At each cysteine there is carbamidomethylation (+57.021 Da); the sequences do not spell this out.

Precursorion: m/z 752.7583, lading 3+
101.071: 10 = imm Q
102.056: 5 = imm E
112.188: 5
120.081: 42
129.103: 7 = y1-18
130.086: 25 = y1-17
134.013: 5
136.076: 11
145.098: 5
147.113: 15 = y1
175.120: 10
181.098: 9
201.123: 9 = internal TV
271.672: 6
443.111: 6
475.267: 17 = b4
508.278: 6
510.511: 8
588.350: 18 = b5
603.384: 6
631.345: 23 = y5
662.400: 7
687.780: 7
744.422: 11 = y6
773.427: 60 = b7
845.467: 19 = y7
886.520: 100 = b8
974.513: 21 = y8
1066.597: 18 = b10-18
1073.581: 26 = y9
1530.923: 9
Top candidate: [-17.0265]-QLHILGQLPTVVETLEQQVK - firm, 99%
Modifications: cyclisation to pyroglutamate on the N-terminus
Molecular formula: C102H170N26O31
Precursor error: +0.2 ppm
Explained intensity: 73%
Source protein: Malic enzyme (Tb11.02.3120, Q385M4)
Species: Trypanosoma brucei
Neutral mass: 2255.253 Da

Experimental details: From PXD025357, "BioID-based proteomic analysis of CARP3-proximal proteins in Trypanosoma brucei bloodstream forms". In terms of species, the sample is from Trypanosoma brucei. Sample conditions: material: cells; time: bloodstream form. The peptides come from proteins digested with trypsin. Mass spectrometer used: Q Exactive. Processing: isotope clusters collapsed and converted to charge 1; other peaks left as measured.